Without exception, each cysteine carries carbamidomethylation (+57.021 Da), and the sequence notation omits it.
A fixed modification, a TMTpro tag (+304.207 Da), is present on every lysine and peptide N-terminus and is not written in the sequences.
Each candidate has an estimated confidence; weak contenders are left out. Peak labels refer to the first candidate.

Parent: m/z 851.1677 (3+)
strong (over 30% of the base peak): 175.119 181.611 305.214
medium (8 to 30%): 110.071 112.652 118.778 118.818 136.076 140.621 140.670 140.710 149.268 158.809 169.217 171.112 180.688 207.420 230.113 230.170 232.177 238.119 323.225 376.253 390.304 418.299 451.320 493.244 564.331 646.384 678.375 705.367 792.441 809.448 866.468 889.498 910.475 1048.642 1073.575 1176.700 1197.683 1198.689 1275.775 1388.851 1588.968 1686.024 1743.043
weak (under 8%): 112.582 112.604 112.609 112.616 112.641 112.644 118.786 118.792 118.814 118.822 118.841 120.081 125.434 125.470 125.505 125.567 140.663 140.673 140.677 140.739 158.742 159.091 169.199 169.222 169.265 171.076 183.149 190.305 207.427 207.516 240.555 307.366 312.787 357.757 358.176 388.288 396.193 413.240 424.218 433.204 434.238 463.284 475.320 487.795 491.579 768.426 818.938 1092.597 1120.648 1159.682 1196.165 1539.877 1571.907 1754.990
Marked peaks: 175.12 y1 +R, 1048.64 y6, 1176.70 y7 +Q, 1275.78 y8 +V, 1388.85 y9 +L, 1588.97 y11 +TV, 1686.02 y12 +P, 1743.04 y13 +G, 418.30 b1 +L, 475.32 b2 +G, 646.38 b4 +GN, 809.45 b5 +Y, 866.47 b6 +G, 1159.68 y7-NH3, 390.30 a1, 136.08 imm Y, 305.21 tag ion
Best match: LGGNYGPTVLVQQEALKR
Confidence in the match: very strong
Elemental formula: C102[13C]14H193N27[15N]4O32 | Precursor mass error: +1.3 ppm | Cleavages seen: 11 of 17 | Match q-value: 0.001 | Protein: Branched-chain-amino-acid aminotransferase, mitochondrial (BCAT2, O15382) | Organism: Homo sapiens

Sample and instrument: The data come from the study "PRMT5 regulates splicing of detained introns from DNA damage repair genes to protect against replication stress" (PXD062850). Species sampled: Homo sapiens. Urea lysis, reduction and alkylation, chloroform-methanol precipitation, LysC/trypsin digestion, TMT labelling, basic pH reversed-phase fractionation (96 concatenated to 24, 12 analysed), LC-MS/MS on Orbitrap Eclipse. Sample conditions: material: Merkel cell carcinoma cells. Proteins were subjected to digestion with trypsin. The peptide ions were fragmented by HCD; the mass spectrometer was Orbitrap Eclipse.